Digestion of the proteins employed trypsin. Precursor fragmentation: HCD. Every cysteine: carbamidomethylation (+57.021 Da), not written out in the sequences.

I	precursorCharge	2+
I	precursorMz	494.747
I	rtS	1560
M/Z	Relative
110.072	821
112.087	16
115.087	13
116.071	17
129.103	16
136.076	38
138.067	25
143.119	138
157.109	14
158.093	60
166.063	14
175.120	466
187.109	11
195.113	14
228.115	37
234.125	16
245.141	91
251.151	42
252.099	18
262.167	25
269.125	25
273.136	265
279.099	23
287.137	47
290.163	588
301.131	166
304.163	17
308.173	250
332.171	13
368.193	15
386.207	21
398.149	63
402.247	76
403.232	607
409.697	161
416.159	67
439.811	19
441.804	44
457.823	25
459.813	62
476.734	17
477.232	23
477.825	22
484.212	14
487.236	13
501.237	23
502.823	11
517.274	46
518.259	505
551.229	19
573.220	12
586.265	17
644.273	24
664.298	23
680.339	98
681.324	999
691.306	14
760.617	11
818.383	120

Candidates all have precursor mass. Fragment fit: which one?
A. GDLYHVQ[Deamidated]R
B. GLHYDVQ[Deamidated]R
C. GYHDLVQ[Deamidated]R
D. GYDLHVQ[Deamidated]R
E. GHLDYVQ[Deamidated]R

Option B. How many b and y ions does each candidate match? 4 for A, 9 for B, 4 for C, 4 for D and 6 for E.

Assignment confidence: confident
Fragment ions: H immonium at 110.072 | R-NH3 immonium at 112.087 | Y immonium at 136.076 | a2 at 143.119 | y1-H2O at 157.109 | y1-NH3 at 158.093 | y1 at 175.120 | internal LH at 251.151 | internal HY-CO at 273.136 | internal YD at 279.099 | y2-NH3 at 287.137 | b3-H2O at 290.163 | internal HY at 301.131 | y2 at 304.163 | b3 at 308.173 | y3-NH3 at 386.207 | y3 at 403.232 | y6^2+ at 409.697 | internal HYD at 416.159 | y4-NH3 at 501.237 | y4 at 518.259 | b5 at 586.265 | y5-NH3 at 664.298 | y5 at 681.324 | y6 at 818.383